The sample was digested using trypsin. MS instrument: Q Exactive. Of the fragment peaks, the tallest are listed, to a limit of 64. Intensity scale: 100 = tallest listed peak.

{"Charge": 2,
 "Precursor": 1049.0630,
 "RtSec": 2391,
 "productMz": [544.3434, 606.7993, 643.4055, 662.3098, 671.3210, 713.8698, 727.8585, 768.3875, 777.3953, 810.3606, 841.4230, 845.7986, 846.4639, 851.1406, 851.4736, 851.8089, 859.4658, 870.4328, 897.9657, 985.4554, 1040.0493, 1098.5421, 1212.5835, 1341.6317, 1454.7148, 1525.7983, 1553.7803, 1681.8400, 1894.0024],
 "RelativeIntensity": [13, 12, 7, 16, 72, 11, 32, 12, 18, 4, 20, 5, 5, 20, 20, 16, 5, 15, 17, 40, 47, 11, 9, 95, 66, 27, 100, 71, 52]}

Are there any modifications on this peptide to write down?
No reportable modification.

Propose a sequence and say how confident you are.
* EVLQREDDLNEIVQLVGK [0.99]

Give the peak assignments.
544.34 (y5), 643.41 (y6), 870.43 (b7), 985.46 (b8), 1098.54 (b9), 1212.58 (b10), 606.80 (b10(2+)), 1341.63 (b11), 671.32 (b11(2+)), 1454.71 (b12), 727.86 (b12(2+)), 1553.78 (b13), 777.40 (b13(2+)), 1681.84 (b14), 841.42 (b14(2+)), 897.97 (b15(2+)), 1894.00 (b16), 662.31 (b11-H2O(2+)), 768.39 (b13-H2O(2+)), 1040.05 (prec-H2O(2+))

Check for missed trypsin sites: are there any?
Uncut after R5; total 1.

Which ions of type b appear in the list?
b7, b8, b9, b10, b11, b12, b13, b14, b15 and b16.

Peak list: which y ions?
y5 and y6.